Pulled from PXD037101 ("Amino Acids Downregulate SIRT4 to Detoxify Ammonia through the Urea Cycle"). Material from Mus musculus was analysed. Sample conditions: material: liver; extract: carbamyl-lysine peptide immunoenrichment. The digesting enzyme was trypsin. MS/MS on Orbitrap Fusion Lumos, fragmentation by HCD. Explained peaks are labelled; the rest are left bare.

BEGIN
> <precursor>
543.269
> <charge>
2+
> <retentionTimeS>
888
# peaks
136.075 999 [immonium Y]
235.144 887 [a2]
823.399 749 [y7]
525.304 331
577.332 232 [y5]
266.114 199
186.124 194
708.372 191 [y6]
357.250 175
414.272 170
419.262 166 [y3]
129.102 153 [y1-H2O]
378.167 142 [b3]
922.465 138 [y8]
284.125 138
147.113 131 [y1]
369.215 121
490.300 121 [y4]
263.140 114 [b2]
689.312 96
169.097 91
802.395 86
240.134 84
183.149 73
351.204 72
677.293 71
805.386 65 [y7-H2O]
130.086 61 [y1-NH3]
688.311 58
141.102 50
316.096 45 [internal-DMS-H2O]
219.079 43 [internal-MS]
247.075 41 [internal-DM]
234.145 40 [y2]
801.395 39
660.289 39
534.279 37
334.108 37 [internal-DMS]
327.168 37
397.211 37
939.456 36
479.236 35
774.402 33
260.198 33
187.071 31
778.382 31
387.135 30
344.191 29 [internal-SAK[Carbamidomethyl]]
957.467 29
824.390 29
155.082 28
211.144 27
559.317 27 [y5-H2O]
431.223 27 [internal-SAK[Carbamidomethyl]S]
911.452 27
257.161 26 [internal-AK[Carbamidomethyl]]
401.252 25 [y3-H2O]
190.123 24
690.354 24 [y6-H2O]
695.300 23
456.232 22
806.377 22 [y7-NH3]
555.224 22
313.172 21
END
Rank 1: YVDMSAK[Carbamidomethyl]SK (0.90)
Chemical formula: C46H76N12O16S
Matched intensity: 63%
Bonds covered: 8 of 8
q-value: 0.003
Protein's organism: Mus musculus